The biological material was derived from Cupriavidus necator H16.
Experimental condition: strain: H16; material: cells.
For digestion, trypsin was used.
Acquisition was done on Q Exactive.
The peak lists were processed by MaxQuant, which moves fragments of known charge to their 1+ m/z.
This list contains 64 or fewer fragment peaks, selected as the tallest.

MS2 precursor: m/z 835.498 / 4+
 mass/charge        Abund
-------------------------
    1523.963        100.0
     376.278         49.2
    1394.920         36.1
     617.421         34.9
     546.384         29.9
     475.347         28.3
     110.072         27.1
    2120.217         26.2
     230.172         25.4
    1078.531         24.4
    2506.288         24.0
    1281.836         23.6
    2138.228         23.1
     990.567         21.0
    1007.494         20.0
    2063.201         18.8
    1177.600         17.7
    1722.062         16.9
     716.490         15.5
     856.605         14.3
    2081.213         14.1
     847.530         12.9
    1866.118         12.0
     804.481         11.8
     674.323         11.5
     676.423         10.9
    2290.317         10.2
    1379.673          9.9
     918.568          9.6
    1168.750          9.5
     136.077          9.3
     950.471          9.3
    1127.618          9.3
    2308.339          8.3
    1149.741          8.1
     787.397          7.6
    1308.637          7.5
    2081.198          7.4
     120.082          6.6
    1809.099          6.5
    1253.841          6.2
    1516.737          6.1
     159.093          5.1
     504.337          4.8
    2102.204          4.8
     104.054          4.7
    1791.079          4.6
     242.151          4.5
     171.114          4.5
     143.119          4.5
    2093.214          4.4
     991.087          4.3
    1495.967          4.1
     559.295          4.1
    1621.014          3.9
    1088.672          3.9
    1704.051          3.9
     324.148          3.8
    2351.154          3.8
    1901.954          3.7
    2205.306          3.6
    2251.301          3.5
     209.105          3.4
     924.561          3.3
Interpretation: (tmt)-GVLK(tmt)PGGTIIEPTSGNTGIGLAMVAAVK(tmt)
Estimated confidence: confident
Other candidates: nothing close
Formula: C141[13C]12H263N34[15N]3O42S; Theoretical neutral mass: 3337.9616 Da; Cleavages seen: 20 of 27; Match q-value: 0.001; Protein: Cysteine synthase (cysK4, Q0JYL4); Protein positions: 57-84; Taxon: Cupriavidus necator; Neutral mass: 3337.963 Da; Order not fixed by the main ion series: G1-K4, P5-T8, N16-T17
Fragment annotation: y1+ = 376.28, y2+ = 475.35, y3+ = 546.38, y4+ = 617.42, y5+ = 716.49, y6+ = 847.53, y7+ = 918.57, y9+ = 1088.67, b4+ = 856.61, b8+ = 1168.75, b9+ = 1281.84, b10+ = 1394.92, b11+ = 1523.96, b12+ = 1621.01, b13+ = 1722.06, b14+ = 1809.10, b15+ = 1866.12, b17+ = 2081.20, b18+ = 2138.23, b19+ = 2251.30, b20+ = 2308.34, b13-H2O+ = 1704.05, b14-H2O+ = 1791.08, b15-H2O++ = 924.56, b17-H2O+ = 2063.20, b18-H2O+ = 2120.22, b20-H2O+ = 2290.32, a9+ = 1253.84, a11+ = 1495.97, int(GI-CO) = 143.12, int(GI) = 171.11, int(GLA) = 242.15, imm. M = 104.05, whole tag = 230.17